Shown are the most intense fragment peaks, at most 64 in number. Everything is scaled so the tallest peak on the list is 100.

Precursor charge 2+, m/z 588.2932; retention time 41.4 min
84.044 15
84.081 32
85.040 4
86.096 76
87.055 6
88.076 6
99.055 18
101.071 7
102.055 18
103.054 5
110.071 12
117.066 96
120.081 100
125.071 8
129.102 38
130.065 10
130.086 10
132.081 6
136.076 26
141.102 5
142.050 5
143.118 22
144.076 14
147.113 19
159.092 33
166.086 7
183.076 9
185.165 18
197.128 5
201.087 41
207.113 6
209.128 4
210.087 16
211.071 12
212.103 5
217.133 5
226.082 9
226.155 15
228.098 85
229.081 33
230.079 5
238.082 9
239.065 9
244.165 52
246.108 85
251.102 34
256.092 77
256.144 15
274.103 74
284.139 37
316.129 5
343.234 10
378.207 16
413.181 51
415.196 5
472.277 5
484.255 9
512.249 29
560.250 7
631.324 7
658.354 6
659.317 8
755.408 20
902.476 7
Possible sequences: {"[Carbamidomethyl]-SEFPWEVPK": 0.70}
Measured neutral mass: 1174.572 Da
Peak annotations:
84.044 15 immonium E-H2O
84.081 32 immonium K-NH3
85.040 4 ?
86.096 76 ?
87.055 6 ?
88.076 6 ?
99.055 18 ?
101.071 7 ?
102.055 18 immonium E
103.054 5 ?
110.071 12 ?
117.066 96 a1
120.081 100 immonium F
125.071 8 ?
129.102 38 y1-H2O
130.065 10 ?
130.086 10 y1-NH3
132.081 6 ?
136.076 26 ?
141.102 5 ?
142.050 5 ?
143.118 22 ?
144.076 14 ?
147.113 19 y1
159.092 33 immonium W
166.086 7 ?
183.076 9 ?
185.165 18 ?
197.128 5 int(VP)
201.087 41 ?
207.113 6 ?
209.128 4 ?
210.087 16 ?
211.071 12 ?
212.103 5 ?
217.133 5 ?
226.082 9 ?
226.155 15 y2-H2O
228.098 85 ?
229.081 33 ?
230.079 5 ?
238.082 9 ?
239.065 9 ?
244.165 52 y2
246.108 85 a2
251.102 34 ?
256.092 77 b2-H2O
256.144 15 int(PW-CO)
274.103 74 b2
284.139 37 int(PW)
316.129 5 int(WE)
343.234 10 y3
378.207 16 y6²⁺
413.181 51 int(PWE)
415.196 5 int(WEV)
472.277 5 y4
484.255 9 ?
512.249 29 int(PWEV)
560.250 7 int(EFPW)
631.324 7 ?
658.354 6 y5
659.317 8 ?
755.408 20 y6
902.476 7 y7

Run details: Sample conditions: genotype: wild type. The sample was digested using trypsin. Fragmentation = HCD.